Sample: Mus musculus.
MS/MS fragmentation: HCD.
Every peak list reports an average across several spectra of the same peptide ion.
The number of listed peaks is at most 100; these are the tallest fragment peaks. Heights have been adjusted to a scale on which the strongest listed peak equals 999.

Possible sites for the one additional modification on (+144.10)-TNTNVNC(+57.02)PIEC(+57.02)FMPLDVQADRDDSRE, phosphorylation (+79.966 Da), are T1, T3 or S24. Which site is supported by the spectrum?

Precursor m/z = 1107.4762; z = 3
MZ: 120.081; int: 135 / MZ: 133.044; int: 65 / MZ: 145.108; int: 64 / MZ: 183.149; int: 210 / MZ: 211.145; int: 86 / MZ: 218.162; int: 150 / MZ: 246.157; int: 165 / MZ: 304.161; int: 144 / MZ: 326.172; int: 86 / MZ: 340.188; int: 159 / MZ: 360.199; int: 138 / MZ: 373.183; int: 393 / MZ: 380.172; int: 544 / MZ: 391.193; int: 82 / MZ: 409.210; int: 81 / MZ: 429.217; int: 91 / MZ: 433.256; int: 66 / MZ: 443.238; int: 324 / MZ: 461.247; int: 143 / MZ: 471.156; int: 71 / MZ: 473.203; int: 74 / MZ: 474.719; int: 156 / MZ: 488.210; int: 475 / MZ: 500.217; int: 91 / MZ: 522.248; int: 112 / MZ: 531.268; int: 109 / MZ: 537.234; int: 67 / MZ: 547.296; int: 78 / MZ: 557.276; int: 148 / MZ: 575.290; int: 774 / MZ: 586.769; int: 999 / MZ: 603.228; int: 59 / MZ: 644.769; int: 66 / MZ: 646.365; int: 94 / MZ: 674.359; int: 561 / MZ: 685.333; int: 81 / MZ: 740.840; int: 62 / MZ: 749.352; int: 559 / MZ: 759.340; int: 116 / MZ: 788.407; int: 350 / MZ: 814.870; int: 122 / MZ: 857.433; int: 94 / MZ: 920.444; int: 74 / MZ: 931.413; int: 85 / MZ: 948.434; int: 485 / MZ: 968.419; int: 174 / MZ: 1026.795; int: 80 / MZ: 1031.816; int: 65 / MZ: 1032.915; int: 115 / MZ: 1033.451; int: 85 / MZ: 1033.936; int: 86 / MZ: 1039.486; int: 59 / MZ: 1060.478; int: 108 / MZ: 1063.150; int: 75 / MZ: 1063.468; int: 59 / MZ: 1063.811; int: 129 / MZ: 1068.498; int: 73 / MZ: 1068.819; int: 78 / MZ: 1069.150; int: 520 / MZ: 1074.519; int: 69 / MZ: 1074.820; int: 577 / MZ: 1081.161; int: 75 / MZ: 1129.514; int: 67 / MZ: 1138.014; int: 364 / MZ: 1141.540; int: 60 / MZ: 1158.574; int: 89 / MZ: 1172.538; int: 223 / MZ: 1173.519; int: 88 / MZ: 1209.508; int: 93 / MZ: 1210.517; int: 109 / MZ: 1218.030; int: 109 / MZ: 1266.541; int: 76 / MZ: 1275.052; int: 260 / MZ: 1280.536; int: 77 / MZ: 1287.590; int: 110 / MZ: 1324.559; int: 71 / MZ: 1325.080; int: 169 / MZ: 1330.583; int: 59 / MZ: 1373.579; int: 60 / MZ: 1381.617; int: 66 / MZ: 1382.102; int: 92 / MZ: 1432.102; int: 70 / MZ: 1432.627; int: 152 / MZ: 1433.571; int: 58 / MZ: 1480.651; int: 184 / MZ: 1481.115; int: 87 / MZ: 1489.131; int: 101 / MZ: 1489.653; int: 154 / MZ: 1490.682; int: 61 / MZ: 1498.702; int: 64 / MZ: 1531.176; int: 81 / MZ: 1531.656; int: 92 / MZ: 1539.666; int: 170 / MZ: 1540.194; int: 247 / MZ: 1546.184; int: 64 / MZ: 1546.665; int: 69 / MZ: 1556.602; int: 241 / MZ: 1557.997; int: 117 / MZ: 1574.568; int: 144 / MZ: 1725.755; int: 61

Take b_4 at 575.290, b_5 at 674.359 and b_7 at 948.434: this evidence fits S24 and not T3. The evidence from b_4 at 575.290, b_5 at 674.359 and b_7 at 948.434 fits S24 and not T1. Site: S24. Peptide: (+144.10)-TNTNVNC(+57.02)PIEC(+57.02)FMPLDVQADRDDS(+79.97)RE.

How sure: very strong
Fragment ions: 304.16 [y_2]; 471.16 [y_3]; 1373.58 [y_22++]; 1481.12 [y_24++]; 246.16 [b_1]; 360.20 [b_2]; 461.25 [b_3]; 575.29 [b_4]; 674.36 [b_5]; 788.41 [b_6]; 948.43 [b_7]; 1158.57 [b_9]; 1725.76 [b_13]; 373.18 [y_3-H3PO4]; 488.21 [y_4-H3PO4]; 759.34 [y_6-H3PO4]; 380.17 [y_6-H3PO4++]; 473.20 [y_8-H3PO4++]; 537.23 [y_9-H3PO4++]; 1172.54 [y_10-H3PO4]; 586.77 [y_10-H3PO4++]; 749.35 [y_13-H3PO4++]; 814.87 [y_14-H3PO4++]; 968.42 [y_16-H3PO4++]; 1138.01 [y_19-H3PO4++]; 1218.03 [y_20-H3PO4++]; 1275.05 [y_21-H3PO4++]; 1381.62 [y_23-H3PO4++]; 1489.13 [y_25-H3PO4++]; 443.24 [b_3-H2O]; 557.28 [b_4-H2O]; 931.41 [b_7-NH3]; 1141.54 [b_9-NH3]; 218.16 [a_1]; 433.26 [a_3]; 547.30 [a_4]; 646.37 [a_5]; 920.44 [a_7]; 1074.82 [p-H3PO4+++]; 183.15 [PI-CO internal]; 211.15 [PI internal]; 326.17 [PLD internal]; 340.19 [PIE internal]; 500.22 [C(+57.02)PIE internal]; 120.08 [imm(F)]; 133.04 [imm(C(cam))]; 145.11 [tag ion]; 1382.10 [y_23-H3PO4++ M+1]; 1489.65 [y_25-H3PO4++ M+1]